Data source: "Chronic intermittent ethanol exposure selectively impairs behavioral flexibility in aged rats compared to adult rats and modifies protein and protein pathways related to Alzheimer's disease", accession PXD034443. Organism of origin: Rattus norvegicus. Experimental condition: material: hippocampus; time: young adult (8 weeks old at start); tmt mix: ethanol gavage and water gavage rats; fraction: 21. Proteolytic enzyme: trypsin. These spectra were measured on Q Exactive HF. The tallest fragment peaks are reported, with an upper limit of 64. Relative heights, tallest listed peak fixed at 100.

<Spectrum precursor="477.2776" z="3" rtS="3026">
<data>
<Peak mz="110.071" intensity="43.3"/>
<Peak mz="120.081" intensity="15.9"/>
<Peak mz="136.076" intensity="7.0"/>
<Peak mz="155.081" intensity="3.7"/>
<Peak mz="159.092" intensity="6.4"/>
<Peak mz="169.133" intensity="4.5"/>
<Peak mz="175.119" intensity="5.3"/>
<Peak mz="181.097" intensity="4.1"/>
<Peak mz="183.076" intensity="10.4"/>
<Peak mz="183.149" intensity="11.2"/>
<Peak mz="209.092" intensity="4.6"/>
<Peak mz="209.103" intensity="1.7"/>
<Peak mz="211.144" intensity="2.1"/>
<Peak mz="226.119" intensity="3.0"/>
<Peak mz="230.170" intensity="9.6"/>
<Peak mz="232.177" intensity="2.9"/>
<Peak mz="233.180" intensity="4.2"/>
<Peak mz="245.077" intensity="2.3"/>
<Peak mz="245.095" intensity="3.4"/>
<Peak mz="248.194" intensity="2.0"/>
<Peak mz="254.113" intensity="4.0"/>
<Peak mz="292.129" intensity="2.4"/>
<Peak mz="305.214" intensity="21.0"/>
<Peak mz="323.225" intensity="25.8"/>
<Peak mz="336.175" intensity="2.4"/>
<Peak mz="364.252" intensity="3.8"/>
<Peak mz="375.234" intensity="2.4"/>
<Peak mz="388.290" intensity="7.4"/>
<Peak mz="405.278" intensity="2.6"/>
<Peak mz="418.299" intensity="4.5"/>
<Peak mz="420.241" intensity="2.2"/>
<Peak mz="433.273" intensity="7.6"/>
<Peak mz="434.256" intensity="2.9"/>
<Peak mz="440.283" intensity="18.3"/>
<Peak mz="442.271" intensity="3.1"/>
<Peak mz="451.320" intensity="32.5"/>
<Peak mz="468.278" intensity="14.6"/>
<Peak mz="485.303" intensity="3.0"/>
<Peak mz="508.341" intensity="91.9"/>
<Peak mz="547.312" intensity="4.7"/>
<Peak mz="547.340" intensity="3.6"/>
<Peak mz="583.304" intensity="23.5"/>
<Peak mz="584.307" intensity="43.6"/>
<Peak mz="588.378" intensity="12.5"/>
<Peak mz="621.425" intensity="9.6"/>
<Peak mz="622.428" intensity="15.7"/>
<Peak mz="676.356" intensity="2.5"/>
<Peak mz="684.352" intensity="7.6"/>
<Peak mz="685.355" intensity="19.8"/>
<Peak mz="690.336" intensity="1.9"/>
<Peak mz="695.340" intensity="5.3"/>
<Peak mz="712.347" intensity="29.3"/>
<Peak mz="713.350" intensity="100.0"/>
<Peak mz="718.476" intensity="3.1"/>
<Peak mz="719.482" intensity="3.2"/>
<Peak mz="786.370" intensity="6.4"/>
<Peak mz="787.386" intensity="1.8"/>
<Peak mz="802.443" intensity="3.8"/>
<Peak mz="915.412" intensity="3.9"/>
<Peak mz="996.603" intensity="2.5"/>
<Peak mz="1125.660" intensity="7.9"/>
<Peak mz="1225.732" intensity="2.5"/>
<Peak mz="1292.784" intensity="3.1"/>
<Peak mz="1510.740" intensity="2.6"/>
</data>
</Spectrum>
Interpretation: (tmtpro)-YDEPLGK(tmtpro), probability 99%
Chemical formula: C53[13C]14H106N10[15N]4O19 | Mass error: -0.0 ppm | Bond coverage: 6 of 6 | Residues whose order the peaks leave open: none
Fragment ions: 451.320 [y1], 508.341 [y2], 621.425 [y3], 718.476 [y4], 468.278 [b1], 583.304 [b2], 712.347 [b3], 440.283 [a1], 684.352 [a3], 136.076 [Imm-Y], 305.214 [tag ion]